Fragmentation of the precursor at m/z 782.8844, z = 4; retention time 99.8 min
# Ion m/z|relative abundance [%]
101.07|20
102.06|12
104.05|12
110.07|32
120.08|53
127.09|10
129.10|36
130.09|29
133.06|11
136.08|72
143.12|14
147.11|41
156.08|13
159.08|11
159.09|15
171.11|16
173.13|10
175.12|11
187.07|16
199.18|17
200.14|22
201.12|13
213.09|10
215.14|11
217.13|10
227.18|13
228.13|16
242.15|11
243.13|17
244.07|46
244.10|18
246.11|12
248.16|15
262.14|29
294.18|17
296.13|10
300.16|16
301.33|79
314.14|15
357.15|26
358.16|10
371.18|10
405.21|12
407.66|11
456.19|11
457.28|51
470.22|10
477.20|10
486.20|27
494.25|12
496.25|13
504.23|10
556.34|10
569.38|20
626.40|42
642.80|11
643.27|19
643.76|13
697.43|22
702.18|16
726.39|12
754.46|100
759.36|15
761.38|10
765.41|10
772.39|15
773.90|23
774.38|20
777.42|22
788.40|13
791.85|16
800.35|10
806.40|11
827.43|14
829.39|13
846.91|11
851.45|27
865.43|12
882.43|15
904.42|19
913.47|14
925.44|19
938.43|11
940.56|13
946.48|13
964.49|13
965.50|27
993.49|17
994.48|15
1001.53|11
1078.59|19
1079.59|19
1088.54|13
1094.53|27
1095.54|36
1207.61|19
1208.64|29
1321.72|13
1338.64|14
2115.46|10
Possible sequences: {"MDHFEGPPPNYVNTYPTDLSVGAGPAILR": "90%"}
Formula: C141H210N36O43S; Calculated monoisotopic mass: 3127.5073 Da; Cleavages seen: 10 of 28; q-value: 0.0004; Protein match: DmX-like protein 2 (Dmxl2, Q8BPN8); Location: 2557-2585; Order not fixed by the main ion series: M1-P7, P9-Y11, V12-T14, Y15-L19, S20-V21, P25-L28
Fragment assignments: y1 175.12, y5 569.38, y6 626.40, y7 697.43, y8 754.46, y10 940.56, b7²⁺ 407.66, b8²⁺ 456.19, b11²⁺ 643.27, b14²⁺ 800.35, int. VGA 228.13, int. PTD-H2O 296.13, int. PTD 314.14, int. YPTD 477.20, imm E 102.06, imm M 104.05, imm H 110.07, imm F 120.08, imm Y 136.08

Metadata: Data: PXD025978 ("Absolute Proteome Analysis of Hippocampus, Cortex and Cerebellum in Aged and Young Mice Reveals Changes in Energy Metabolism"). The sample was prepared from Mus musculus. Conditions of this sample: strain: C57BL/10J; extract: SDS lysate, MED FASP LysC and trypsin digest. Enzymatic digestion was performed using trypsin. Setup: Q Exactive HF, HCD.